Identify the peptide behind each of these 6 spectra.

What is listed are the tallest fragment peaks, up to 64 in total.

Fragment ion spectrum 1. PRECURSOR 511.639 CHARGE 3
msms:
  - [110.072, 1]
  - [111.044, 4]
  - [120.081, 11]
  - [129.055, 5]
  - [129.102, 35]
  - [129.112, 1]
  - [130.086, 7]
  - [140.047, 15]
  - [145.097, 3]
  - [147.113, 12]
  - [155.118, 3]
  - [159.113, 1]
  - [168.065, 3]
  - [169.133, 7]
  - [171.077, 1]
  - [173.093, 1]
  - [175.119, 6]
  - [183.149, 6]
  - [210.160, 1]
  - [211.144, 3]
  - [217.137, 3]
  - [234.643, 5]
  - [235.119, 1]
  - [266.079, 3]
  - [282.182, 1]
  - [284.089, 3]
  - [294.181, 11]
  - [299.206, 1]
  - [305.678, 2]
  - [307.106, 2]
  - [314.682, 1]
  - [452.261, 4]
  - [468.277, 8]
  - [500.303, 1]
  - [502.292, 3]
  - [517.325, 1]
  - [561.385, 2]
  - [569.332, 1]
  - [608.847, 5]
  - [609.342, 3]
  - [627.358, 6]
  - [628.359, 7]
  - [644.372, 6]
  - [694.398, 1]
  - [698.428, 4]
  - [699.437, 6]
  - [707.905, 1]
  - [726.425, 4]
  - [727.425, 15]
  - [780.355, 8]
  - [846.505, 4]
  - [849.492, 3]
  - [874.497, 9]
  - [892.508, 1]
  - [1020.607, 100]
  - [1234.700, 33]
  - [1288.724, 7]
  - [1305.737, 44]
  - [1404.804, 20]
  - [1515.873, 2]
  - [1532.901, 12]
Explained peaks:
| m/z | ion |
|---|---|
| 110.072 | imm(H) |
| 129.112 | imm(R) |
| 175.119 | y1 |
| 210.160 | b2-H2O |
| 211.144 | b2-NH3 |
| 234.643 | y3++ |
| 282.182 | b3-NH3 |
| 299.206 | b3 |
| 468.277 | y3 |
| 569.332 | y10++ |
| 608.847 | y11-H2O++ |
| 609.342 | y11-NH3++ |
| 644.372 | y12-H2O++ |
| 694.398 | y13-NH3++ |
| 1234.700 | y11 |
| 1288.724 | y12-NH3 |
| 1305.737 | y12 |
| 1404.804 | y13 |
| 1532.901 | precursor |
Peptide call: KVAPTIGIAVDHRR (0.90)
Cleavages seen: 6 of 13; Measured neutral mass: 1531.895 Da

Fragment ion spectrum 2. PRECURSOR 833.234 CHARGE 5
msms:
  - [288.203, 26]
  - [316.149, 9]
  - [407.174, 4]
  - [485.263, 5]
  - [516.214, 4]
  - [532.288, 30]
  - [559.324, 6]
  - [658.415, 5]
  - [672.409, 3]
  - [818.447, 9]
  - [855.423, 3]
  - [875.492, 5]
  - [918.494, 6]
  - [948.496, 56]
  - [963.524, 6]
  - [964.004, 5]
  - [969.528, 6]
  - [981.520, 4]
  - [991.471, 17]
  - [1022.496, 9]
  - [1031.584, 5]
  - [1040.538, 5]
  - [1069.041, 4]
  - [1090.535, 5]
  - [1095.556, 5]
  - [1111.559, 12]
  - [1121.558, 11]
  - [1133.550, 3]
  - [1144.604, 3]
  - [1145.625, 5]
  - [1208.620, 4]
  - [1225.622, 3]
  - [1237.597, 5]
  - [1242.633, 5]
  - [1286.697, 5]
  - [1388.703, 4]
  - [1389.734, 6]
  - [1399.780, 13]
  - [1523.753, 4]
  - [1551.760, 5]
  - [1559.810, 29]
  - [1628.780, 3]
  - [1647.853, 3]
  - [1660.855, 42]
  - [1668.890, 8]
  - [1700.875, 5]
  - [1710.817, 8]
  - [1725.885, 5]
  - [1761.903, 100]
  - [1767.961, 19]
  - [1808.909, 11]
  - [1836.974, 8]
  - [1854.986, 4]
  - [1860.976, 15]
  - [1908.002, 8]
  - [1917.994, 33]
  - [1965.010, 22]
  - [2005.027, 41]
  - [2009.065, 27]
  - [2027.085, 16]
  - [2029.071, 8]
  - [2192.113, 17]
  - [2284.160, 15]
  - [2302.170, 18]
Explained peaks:
| m/z | ion |
|---|---|
| 288.203 | y2 |
| 658.415 | b6 |
| 963.524 | b18++ |
| 1242.633 | b24-H2O++ |
| 1286.697 | y11 |
| 1399.780 | y12 |
| 1559.810 | y13 |
| 1660.855 | y14 |
| 1668.890 | b15 |
| 1761.903 | y15 |
| 1767.961 | b16 |
| 1836.974 | b17-H2O |
| 1854.986 | b17 |
| 1860.976 | y16 |
| 1917.994 | y17 |
| 2005.027 | y18 |
| 2009.065 | b19-H2O |
| 2027.085 | b19 |
| 2284.160 | b22-H2O |
| 2302.170 | b22 |
Peptide call: TLKLTTPTYGDLNHLVSATMSGVTTC[+57.0215]LRFPGQLNADLR (0.90)
Cleavages seen: 15 of 37; Measured neutral mass: 4161.134 Da

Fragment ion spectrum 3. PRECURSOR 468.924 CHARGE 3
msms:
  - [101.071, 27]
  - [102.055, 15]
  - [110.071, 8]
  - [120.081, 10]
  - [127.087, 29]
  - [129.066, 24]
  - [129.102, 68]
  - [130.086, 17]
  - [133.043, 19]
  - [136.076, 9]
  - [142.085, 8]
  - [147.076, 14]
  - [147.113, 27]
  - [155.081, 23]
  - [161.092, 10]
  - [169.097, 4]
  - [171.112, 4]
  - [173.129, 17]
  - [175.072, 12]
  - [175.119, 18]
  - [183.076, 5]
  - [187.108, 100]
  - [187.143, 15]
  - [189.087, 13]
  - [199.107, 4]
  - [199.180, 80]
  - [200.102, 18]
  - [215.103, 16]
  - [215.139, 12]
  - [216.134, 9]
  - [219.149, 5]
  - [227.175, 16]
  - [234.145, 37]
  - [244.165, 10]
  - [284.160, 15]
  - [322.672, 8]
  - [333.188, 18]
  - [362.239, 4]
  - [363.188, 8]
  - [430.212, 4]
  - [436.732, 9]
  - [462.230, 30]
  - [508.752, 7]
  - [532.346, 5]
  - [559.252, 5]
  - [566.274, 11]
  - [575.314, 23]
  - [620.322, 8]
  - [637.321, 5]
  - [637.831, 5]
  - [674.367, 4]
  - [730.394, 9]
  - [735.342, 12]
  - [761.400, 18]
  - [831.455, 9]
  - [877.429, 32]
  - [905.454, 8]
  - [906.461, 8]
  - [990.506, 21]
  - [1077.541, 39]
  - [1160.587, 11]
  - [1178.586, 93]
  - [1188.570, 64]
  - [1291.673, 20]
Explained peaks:
| m/z | ion |
|---|---|
| 101.071 | imm(Q) |
| 102.055 | imm(E) |
| 129.102 | y1-H2O |
| 130.086 | y1-NH3 |
| 147.113 | y1 |
| 199.180 | a2 |
| 216.134 | y2-H2O |
| 227.175 | b2 |
| 234.145 | y2 |
| 363.188 | y3 |
| 430.212 | y7-H2O++ |
| 620.322 | y5 |
| 637.831 | y11-NH3++ |
| 877.429 | y7 |
| 990.506 | y8 |
| 1077.541 | y9 |
| 1160.587 | y10-H2O |
| 1178.586 | y10 |
| 1291.673 | y11 |
Peptide call: IITSIEQKEESK (0.99)
Cleavages seen: 9 of 11; Measured neutral mass: 1403.750 Da

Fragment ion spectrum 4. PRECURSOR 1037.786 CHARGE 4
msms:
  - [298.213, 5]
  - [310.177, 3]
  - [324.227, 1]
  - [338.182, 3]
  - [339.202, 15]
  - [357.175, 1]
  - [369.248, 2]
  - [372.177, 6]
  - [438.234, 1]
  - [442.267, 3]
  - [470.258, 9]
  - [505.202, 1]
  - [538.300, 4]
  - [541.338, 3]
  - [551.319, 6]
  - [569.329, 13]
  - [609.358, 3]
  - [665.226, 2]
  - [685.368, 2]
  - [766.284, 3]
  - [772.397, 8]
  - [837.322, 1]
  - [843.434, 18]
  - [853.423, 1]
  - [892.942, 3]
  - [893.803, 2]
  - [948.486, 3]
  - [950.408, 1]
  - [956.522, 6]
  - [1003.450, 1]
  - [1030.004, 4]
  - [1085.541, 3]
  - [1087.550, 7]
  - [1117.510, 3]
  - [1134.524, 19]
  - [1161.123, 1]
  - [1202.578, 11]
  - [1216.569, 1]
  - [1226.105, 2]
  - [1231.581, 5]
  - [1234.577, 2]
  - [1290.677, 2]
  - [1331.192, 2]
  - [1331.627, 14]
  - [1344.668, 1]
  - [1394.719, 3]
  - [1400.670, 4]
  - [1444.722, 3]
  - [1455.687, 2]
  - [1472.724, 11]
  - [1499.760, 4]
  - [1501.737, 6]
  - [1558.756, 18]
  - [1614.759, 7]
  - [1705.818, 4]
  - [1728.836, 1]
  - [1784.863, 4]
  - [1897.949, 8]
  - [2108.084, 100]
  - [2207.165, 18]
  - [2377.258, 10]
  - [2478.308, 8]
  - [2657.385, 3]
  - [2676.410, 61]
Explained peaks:
| m/z | ion |
|---|---|
| 298.213 | b3 |
| 310.177 | y2 |
| 324.227 | internal PLL |
| 339.202 | internal PLQ |
| 357.175 | internal PTTG |
| 369.248 | b4 |
| 438.234 | y3 |
| 470.258 | internal PTTGL |
| 505.202 | internal FNQD |
| 551.319 | y4 |
| 569.329 | internal PTTGLV |
| 609.358 | internal PLLGID |
| 892.942 | y14++ |
| 948.486 | y7 |
| 1085.541 | y8 |
| 1117.510 | b10-NH3 |
| 1134.524 | b10 |
| 1231.581 | b11 |
| 1344.668 | b12 |
| 1400.670 | y10 |
| 1444.722 | a13 |
| 1455.687 | b13-NH3 |
| 1472.724 | b13 |
| 1614.759 | y12 |
| 1784.863 | y14 |
| 1897.949 | y15 |
| 2108.084 | y17 |
| 2207.165 | y18 |
| 2377.258 | y20 |
| 2478.308 | y21 |
| 2676.410 | y23 |
Peptide call: LAIATC[+57.0215]FNQDPLQPTTGLVPLLGIDVWEHAYYLQYK (0.99)
Cleavages seen: 19 of 35; Measured neutral mass: 4147.115 Da

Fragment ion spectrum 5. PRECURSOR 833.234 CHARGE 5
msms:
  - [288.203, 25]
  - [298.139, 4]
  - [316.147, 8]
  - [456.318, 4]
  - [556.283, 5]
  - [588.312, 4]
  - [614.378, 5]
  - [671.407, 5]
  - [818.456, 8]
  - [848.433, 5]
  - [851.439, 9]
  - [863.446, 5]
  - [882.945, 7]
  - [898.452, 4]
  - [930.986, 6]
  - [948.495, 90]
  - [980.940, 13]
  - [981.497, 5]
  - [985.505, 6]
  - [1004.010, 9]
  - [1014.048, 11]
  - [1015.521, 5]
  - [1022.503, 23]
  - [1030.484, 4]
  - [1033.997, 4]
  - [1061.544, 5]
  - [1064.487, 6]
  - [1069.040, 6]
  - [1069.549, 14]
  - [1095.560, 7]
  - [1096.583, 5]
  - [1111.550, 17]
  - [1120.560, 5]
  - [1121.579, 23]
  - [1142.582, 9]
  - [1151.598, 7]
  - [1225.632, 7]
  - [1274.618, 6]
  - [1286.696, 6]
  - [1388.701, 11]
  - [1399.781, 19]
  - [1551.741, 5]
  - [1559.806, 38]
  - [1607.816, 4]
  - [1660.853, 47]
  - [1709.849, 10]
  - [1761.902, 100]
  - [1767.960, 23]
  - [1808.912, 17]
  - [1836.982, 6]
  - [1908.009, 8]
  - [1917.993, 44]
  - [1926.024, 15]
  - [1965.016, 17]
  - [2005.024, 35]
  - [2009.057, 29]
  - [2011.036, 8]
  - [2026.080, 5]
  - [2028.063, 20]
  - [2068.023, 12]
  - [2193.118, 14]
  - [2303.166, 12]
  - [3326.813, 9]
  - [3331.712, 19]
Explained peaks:
| m/z | ion |
|---|---|
| 288.203 | y2 |
| 456.318 | b4 |
| 588.312 | y5 |
| 930.986 | y16++ |
| 1014.048 | b19++ |
| 1142.582 | b22-H2O++ |
| 1151.598 | b22++ |
| 1286.696 | y11 |
| 1399.781 | y12 |
| 1559.806 | y13 |
| 1660.853 | y14 |
| 1761.902 | y15 |
| 1767.960 | b16 |
| 1836.982 | b17-H2O |
| 1908.009 | b18-H2O |
| 1917.993 | y17 |
| 1926.024 | b18 |
| 2005.024 | y18 |
| 2009.057 | b19-H2O |
Peptide call: TLKLTTPTYGDLNHLVSATMSGVTTC[+57.0215]LRFPGQLNADLR (0.90)
Cleavages seen: 14 of 37; Measured neutral mass: 4161.134 Da

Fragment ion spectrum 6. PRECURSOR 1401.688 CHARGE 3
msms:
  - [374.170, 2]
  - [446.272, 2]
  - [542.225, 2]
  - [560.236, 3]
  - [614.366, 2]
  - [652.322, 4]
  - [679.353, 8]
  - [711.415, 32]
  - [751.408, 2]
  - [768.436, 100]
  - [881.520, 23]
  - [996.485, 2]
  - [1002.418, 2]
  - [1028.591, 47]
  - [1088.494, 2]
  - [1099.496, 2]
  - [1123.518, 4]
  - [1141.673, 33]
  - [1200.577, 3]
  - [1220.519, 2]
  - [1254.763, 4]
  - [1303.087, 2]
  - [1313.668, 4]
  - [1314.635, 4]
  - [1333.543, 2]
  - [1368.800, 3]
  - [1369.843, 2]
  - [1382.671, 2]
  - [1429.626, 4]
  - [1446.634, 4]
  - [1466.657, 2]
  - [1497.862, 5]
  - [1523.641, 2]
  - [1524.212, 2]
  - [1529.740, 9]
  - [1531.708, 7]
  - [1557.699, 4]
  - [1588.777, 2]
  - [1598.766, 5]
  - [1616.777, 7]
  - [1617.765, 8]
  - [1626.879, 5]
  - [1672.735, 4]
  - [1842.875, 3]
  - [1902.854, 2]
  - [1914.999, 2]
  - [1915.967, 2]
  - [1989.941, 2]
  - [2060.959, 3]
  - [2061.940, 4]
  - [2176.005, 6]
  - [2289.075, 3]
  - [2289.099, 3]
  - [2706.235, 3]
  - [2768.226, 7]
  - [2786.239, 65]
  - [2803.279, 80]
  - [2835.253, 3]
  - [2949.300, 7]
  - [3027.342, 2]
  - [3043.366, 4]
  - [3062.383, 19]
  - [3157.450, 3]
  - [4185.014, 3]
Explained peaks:
| m/z | ion |
|---|---|
| 374.170 | internal PEF |
| 446.272 | y4 |
| 560.236 | internal PEFAD |
| 614.366 | y6 |
| 679.353 | b7 |
| 711.415 | y7 |
| 751.408 | y8-NH3 |
| 768.436 | y8 |
| 881.520 | y9 |
| 996.485 | b10 |
| 1028.591 | y10 |
| 1088.494 | b21++ |
| 1141.673 | y11 |
| 1200.577 | b12 |
| 1254.763 | y12 |
| 1313.668 | b13 |
| 1368.800 | y13 |
| 1382.671 | b14-H2O |
| 1466.657 | b27-NH3++ |
| 1497.862 | y14 |
| 1529.740 | b15 |
| 1531.708 | b28++ |
| 1588.777 | a16 |
| 1598.766 | b16-H2O |
| 1616.777 | b16 |
| 1626.879 | y15 |
| 1842.875 | b18 |
| 1914.999 | y17 |
| 1989.941 | b19 |
| 2060.959 | b20 |
| 2176.005 | b21 |
| 2289.075 | b22 |
| 2706.235 | b25 |
| 2835.253 | b26 |
| 2949.300 | b27 |
| 3062.383 | b28 |
| 3157.450 | b29-H2O |
Peptide call: TGAQAIHPGYGFLSESPEFADLC[+57.0215]QEENIIFIGPPASAIR (0.99)
Cleavages seen: 22 of 38; Measured neutral mass: 4202.042 Da

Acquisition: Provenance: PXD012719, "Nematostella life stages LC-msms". Species: Nematostella vectensis. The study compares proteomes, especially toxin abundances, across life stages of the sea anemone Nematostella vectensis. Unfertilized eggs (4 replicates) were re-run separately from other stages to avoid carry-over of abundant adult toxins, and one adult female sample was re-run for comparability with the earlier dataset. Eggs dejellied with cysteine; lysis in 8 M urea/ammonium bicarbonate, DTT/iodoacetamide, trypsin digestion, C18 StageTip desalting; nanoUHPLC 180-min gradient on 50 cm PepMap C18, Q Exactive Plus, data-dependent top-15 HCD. The enzyme used for digestion was trypsin. Fragment peaks have been charge-reduced to 1+ wherever their charge could be determined.